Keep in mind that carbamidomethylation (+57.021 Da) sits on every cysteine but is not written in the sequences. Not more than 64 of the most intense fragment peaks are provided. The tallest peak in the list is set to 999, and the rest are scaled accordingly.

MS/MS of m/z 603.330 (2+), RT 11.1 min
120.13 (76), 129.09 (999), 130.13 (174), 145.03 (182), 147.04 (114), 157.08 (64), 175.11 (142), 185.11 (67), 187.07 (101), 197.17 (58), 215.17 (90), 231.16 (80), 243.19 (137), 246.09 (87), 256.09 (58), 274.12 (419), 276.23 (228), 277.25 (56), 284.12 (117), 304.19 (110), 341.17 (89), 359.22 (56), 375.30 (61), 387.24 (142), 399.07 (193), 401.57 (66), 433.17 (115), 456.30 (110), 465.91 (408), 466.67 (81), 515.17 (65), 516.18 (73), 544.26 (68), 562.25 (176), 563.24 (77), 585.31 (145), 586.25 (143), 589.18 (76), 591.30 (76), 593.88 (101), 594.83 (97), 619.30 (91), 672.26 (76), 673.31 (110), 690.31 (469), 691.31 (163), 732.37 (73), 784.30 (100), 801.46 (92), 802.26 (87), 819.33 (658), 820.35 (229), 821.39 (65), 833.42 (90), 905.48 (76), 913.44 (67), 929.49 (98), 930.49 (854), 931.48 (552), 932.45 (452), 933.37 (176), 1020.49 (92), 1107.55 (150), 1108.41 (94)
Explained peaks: y1 = 147.04, y5 = 619.30, y6 = 732.37, y7 = 833.42, y8 = 930.49, y1-H2O = 129.09, y3-NH3 = 387.24, y4-NH3 = 515.17, b4-H2O = 456.30, b7-H2O = 784.30, y2 or b2 = 276.23, y8++ or b8++ = 465.91, y8 iso1 = 931.48
Possible identities:
  FKPTLSQQQ(deam)K | 60%
  FKPTLSQQ(deam)QK | 40%
Precursor neutral mass: 1204.645 Da

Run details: The sample was prepared from Homo sapiens. Recorded for this sample: material: cerebrospinal fluid. Digest: trypsin. Instrument used: Orbitrap Fusion Lumos. Fragmentation used: HCD. Fragment m/z values are accurate only to about 0.5.